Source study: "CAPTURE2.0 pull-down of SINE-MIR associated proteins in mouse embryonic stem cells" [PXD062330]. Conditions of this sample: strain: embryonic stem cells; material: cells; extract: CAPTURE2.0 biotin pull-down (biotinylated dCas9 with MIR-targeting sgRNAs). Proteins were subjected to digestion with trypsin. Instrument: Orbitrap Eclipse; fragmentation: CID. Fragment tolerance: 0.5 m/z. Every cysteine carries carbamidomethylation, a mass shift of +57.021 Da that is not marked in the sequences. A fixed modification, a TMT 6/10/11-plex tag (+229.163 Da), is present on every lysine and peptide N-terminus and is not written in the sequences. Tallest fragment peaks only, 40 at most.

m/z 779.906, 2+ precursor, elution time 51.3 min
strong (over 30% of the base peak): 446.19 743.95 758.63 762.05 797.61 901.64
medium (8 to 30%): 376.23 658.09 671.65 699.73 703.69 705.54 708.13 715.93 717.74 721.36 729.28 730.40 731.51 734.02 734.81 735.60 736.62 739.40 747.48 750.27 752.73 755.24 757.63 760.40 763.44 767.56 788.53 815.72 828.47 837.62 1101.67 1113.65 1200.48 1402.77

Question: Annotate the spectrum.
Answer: [(446.19, "y(4)"), (828.47, "y(8)"), (1101.67, "y(10)"), (1200.48, "y(11)"), (731.51, "b(4)"), (788.53, "b(5)"), (901.64, "b(6)"), (1113.65, "b(8)"), (760.40, "a(5)")]

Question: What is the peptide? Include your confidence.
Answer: EVCLGIPDEAAR, 0.99

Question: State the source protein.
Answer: Nuclear valosin-containing protein-like (Nvl, Q9DBY8), residues 428 to 439.